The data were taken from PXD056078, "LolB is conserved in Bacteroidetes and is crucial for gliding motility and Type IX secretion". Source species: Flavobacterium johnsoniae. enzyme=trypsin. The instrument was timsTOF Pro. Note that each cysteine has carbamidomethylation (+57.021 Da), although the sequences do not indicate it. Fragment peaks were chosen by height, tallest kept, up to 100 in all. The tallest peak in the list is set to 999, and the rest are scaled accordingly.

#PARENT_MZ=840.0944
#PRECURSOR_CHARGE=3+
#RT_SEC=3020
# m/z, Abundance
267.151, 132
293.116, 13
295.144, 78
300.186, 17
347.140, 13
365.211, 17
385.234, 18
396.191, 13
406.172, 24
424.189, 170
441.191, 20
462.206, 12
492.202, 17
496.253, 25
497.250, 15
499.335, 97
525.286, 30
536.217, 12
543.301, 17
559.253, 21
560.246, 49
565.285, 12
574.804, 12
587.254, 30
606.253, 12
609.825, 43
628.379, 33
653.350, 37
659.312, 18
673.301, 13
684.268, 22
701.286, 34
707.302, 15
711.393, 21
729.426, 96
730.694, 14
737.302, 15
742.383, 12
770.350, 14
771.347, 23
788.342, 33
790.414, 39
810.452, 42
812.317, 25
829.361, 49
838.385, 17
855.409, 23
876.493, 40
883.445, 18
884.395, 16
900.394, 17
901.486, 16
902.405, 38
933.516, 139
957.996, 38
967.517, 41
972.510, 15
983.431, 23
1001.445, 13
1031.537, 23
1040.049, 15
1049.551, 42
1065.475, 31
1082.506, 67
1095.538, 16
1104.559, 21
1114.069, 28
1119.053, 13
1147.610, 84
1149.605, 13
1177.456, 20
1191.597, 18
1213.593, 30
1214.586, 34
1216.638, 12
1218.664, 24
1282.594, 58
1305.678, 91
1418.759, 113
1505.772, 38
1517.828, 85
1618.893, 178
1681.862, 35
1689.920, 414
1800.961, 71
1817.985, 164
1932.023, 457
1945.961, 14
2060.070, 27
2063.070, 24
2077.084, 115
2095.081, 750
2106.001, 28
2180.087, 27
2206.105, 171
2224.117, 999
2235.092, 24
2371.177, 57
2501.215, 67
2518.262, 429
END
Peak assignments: 499.34 y4 | 628.38 y5 | 729.43 y6 | 365.21 y6^2 | 876.49 y7 | 933.52 y8 | 1147.61 y10 | 1218.66 y11 | 609.83 y11^2 | 1305.68 y12 | 653.35 y12^2 | 1418.76 y13 | 1517.83 y14 | 1618.89 y15 | 1689.92 y16 | 1817.99 y17 | 1932.02 y18 | 2095.08 y19 | 2224.12 y20 | 2371.18 y21 | 295.14 b2 | 424.19 b3 | 587.25 b4 | 701.29 b5 | 829.36 b6 | 900.39 b7 | 1001.45 b8 | 1213.59 b10 | 1800.96 y17-17 | 958.00 y18-17^2 | 2077.08 y19-18 | 2206.11 y20-18 | 406.17 b3-18 | 684.27 b5-17 | 812.32 b6-17 | 983.43 b8-18 | 1082.51 b9-18 | 1282.59 b11-18 | 267.15 a2 | 396.19 a3 | 559.25 a4 | 673.30 a5 | 2518.26 p | 293.12 int EY | 1214.59 b10 isotope
Peptide candidates: {"FFEYNQATVLSAVDGFTEPVKR": "almost certain, 99%"}
Mods: none
Formula: C116H172N28O35
Precursor mass error: +2.9 ppm
Matched intensity: 82%
Bond coverage: 17 of 21
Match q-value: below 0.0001
Protein: Putative porin (SAMN05444388_11364, A0A1M5UA42)
Species: Flavobacterium johnsoniae
Neutral mass: 2517.261 Da